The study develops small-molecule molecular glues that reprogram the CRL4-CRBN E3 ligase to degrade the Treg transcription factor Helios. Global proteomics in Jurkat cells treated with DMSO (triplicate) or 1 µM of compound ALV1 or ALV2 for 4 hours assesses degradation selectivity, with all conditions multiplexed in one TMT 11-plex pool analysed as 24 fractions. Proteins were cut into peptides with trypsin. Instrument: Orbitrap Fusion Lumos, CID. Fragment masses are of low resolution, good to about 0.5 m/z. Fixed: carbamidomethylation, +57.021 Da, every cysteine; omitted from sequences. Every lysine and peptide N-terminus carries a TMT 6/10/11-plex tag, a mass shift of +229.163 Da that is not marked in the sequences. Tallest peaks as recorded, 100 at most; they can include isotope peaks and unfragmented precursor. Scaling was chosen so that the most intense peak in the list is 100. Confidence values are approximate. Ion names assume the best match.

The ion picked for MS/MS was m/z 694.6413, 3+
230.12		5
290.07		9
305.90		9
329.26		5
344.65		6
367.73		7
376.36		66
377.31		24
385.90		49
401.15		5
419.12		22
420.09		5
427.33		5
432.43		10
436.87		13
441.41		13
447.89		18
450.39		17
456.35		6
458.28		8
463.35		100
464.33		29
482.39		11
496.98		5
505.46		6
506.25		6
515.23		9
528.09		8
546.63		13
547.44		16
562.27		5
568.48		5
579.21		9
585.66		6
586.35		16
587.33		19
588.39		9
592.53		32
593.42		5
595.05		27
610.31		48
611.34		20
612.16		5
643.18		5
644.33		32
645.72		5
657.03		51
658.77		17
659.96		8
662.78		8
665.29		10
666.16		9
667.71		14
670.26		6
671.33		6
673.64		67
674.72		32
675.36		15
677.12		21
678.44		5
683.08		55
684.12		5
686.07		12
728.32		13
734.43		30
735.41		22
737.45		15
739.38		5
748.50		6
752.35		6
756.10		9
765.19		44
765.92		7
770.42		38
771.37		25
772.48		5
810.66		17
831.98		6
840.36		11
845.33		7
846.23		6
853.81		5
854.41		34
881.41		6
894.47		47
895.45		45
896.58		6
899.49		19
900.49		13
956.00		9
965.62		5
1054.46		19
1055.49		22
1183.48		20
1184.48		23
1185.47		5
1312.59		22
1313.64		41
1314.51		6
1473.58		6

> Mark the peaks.
376.36: y1 +K, 463.35: y2 +S, 610.31: y3 +M[Oxidation], 305.90: y3++, 770.42: y4 +C, 385.90: y4++, 899.49: y5 +E, 450.39: y5++, 515.23: y6++ +E, 595.05: y7++ +C, 748.50: y9++ +FC, 329.26: b1 +V, 458.28: b2 +E, 587.33: b3 +E, 734.43: b4 +F, 894.47: b5 +C, 447.89: b5++, 1054.46: b6 +C, 1183.48: b7 +E, 592.53: b7++, 1312.59: b8 +E, 657.03: b8++, 810.66: b10++ +CM[Oxidation], 853.81: b11++ +S, 752.35: y4-H2O, 881.41: y5-H2O, 739.38: y9-H2O++, 377.31: y1 13C, 464.33: y2 13C, 588.39: b3 13C, 611.34: y3 13C, 771.37: y4 13C, 900.49: y5 13C

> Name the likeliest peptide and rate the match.
VEEFCCEECM[Oxidation]SK, 0.99

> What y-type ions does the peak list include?
y1, y2, y3, y4, y5, y6, y7 and y9.

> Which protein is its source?
Zinc finger MYM-type protein 4 (ZMYM4, Q5VZL5), residues 794 to 805.

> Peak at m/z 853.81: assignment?
The identity of the m/z 853.81 peak is b11++: the first 11 residues (VEEFCCEECMS), charge 2+.